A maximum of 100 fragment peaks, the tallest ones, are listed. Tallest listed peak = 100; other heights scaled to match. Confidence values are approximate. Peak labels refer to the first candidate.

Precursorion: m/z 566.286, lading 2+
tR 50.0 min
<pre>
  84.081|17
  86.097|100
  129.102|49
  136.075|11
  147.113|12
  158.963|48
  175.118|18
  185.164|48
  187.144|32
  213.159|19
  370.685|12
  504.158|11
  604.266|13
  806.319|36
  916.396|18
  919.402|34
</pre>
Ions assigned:
- 86.097: imm L/I
- 185.164: a(2)
- 806.319: y(7)
- 919.402: y(8)
- 213.159: b(2)
- 175.118: y(1)
- 604.266: y(5)
Peptide call: VILSDNDEAR
Estimated confidence: very likely, 90%
Species: Saccharomyces cerevisiae

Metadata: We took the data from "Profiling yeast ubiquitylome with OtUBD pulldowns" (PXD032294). The sample analysed here came from Saccharomyces cerevisiae. Experimental condition: material: whole cell lysate, affinity pulldown eluate; medium: YPD; time: mid-exponential phase. The proteins were cleaved with trypsin. Spectrometer: Q Exactive.